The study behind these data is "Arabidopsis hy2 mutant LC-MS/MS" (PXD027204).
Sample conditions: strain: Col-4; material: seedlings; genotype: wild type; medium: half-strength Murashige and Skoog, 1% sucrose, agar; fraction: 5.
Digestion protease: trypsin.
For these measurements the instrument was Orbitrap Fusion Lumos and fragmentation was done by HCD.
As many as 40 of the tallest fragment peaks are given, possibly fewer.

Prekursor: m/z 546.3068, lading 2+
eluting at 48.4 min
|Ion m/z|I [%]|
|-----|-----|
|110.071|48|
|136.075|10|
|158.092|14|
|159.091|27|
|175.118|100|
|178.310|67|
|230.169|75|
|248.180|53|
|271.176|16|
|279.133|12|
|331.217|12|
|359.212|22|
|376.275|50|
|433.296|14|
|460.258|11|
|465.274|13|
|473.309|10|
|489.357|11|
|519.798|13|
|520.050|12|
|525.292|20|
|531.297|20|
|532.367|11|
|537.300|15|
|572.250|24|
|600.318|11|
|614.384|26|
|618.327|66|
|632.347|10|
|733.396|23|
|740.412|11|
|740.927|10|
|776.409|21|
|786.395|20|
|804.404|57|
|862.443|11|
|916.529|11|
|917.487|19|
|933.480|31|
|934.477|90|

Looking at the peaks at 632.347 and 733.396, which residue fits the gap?
Gap: 101.049 | Match: threonine (T) | Residue mass: 101.048

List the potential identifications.
(+229.16)-ETASWLR - 0.99

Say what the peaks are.
175.118 y1+, 632.347 y5+, 733.396 y6+, 359.212 b1+, 460.258 b2+, 531.297 b3+, 618.327 b4+, 804.404 b5+, 917.487 b6+, 158.092 y1-NH3+, 271.176 y2-NH3+, 600.318 b4-H2O+, 786.395 b5-H2O+, 331.217 a1+, 776.409 a5+, 537.300 p-H2O++, 159.091 imm W, 230.169 intact tag

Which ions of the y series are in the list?
y1, y5 and y6.

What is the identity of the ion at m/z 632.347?
m/z 632.347 is y5+: the last 5 residues (ASWLR), charge 1+.

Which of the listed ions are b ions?
b1, b2, b3, b4, b5 and b6.

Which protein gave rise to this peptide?
Protein ACTIVITY OF BC1 COMPLEX KINASE 7, chloroplastic (ABC1K7, B9DGY1), residues 188 to 194; the same sequence is also encoded elsewhere (other genes: 1).